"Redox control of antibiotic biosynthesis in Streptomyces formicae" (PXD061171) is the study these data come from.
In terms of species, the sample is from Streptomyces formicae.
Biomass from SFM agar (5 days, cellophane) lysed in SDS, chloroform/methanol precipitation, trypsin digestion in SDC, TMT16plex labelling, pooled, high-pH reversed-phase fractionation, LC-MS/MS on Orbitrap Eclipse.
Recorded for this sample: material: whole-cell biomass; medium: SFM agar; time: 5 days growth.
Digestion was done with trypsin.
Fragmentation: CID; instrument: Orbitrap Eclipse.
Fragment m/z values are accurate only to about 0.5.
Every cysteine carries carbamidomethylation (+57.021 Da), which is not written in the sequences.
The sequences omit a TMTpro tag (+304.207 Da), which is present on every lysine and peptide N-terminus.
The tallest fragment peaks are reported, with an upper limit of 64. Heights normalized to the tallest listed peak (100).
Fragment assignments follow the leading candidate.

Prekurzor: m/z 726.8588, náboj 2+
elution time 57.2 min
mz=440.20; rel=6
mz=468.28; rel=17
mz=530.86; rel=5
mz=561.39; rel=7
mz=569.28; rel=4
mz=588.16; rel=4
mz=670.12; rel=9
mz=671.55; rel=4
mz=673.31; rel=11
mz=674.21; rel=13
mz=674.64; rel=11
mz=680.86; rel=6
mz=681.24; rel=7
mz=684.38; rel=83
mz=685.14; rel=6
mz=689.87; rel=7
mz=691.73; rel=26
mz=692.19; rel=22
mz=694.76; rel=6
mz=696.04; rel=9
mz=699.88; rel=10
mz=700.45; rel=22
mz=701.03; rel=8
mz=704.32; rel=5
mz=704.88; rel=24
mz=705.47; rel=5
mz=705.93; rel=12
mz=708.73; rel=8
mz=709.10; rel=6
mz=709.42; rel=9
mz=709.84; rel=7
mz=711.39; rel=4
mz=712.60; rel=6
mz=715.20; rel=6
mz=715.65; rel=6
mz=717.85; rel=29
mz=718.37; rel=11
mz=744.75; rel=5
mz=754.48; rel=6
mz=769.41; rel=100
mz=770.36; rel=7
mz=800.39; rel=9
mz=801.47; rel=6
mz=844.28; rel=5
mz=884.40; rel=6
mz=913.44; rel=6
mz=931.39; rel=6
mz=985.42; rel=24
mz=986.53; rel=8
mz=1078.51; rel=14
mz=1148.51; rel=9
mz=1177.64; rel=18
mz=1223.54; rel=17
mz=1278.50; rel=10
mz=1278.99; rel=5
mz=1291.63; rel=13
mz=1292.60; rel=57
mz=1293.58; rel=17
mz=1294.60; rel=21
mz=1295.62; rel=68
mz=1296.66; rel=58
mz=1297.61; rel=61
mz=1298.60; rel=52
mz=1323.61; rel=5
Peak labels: y6 at 769.41 | b3 at 684.38 | parent-H2O^2 at 717.85 | y8 at 985.42 | b7 at 1177.64 | b1 at 468.28 | b6 at 1078.51 | b8 at 1278.50 | y8 M+1 at 986.53 | y6 M+1 at 770.36 | b5 at 931.39 | b5-H2O at 913.44 | y7 at 884.40 | b4 at 844.28 | b2 at 569.28
Shortlist:
#1 YTDCSFVTR | 99%
Mods: only the fixed ones; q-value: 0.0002; Source protein: Uncharacterized protein (KY5_3835, A0A291QBL0); Position in protein: 541-549; Taxon: Streptomyces formicae